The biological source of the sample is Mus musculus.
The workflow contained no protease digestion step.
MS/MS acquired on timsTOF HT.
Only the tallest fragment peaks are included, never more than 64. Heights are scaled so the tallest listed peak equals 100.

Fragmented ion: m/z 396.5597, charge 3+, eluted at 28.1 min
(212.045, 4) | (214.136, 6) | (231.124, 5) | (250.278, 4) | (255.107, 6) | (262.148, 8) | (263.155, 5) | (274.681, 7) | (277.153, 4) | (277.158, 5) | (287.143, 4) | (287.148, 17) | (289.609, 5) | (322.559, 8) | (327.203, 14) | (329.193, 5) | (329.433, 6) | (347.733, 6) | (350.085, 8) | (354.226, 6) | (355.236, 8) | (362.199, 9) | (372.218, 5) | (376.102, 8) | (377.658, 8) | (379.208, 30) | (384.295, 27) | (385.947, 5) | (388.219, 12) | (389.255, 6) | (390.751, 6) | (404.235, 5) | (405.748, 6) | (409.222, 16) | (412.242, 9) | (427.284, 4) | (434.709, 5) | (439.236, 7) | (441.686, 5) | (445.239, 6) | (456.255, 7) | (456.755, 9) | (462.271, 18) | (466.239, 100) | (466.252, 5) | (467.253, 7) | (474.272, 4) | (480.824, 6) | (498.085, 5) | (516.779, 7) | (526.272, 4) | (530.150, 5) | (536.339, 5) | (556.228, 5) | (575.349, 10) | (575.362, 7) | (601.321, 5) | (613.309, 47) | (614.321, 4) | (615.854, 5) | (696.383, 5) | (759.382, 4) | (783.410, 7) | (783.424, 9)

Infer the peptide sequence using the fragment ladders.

With m/z 396.5597 and charge 3+, the precursor has a neutral mass of 1186.657 Da.

y series (read from the C-terminus; start 19.018, water plus a proton):
y2 262.148: +243.130 = perhaps D + K, or R + S (order unknown)
y3 409.222: +147.074 = F
y4 466.239: +57.017 = G
y5 613.309: +147.070 = F
y7 783.410: +170.101 = perhaps A + V, or G + L/I (order unknown)
Remaining mass between the last y ion and MH+: 404.25 = an unread stretch

Reading the b ions from the N-terminus, with a proton (1.007) as the start:
b2 277.153: +276.146 = perhaps L/I + Y (order unknown)
b4 462.271: +185.118 = perhaps G + K (order unknown)
b5 575.349: +113.078 = L/I

b 277.153 plus y 783.410 differs from the neutral mass plus two protons by 128.11 = K
b 462.271 plus y 783.410 differs from the neutral mass plus two protons by 57.01 = G

That gives (276.146 Da)KGLFGF(243.130 Da); these steps do not settle the rest. Read L as L or I.

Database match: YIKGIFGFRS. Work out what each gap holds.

276.146 = YI (calculated 276.147)
243.130 = RS (calculated 243.133)
Its calculated mass is 1186.650 Da, and the precursor gives 1186.657.

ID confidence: high, 99%
Interpreted peaks:
262.148 → y2
277.153 → b2
388.219 → b3-NH3
409.222 → y3
445.239 → b4-NH3
456.255 → y8 2+
462.271 → b4
466.239 → y4
575.349 → b5
613.309 → y5
783.410 → y7